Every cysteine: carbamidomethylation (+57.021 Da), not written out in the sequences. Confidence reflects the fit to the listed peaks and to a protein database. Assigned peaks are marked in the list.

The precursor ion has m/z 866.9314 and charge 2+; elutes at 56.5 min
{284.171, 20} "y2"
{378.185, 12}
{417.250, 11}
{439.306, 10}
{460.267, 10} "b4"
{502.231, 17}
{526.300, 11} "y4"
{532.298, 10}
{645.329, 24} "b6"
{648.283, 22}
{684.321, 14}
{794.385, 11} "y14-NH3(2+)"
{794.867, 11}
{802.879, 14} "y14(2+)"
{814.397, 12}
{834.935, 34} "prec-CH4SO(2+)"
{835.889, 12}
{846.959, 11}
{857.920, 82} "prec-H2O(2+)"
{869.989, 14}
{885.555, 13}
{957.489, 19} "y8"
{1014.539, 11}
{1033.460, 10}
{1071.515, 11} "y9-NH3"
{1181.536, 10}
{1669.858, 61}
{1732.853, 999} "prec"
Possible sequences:
* KAM[Oxidation]LANMACSLIEHK (fairly high, 85%)
* something else (very low, 15%)
Mods: oxidation on M3 | Theoretical neutral mass: 1731.8470 Da | Matched intensity: 82% | Bond coverage: 6 of 14 | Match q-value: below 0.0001 | Protein match: Large ribosomal subunit protein bL17 (rplQ, A5FN14) | Location: 18-32 | Measured neutral mass: 1731.848 Da | Order not fixed by the main ion series: A2-L4, A5-N6, A8-L11, I12-E13, H14-K15

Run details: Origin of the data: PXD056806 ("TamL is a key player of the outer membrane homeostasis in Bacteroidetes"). The sample was sourced from Flavobacterium johnsoniae. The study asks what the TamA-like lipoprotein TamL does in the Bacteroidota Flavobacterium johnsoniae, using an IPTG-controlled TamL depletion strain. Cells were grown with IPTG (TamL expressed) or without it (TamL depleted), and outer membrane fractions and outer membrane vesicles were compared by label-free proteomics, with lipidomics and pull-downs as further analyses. Sample conditions: medium: CYE medium. Protease: trypsin. Analysis was carried out on timsTOF Pro.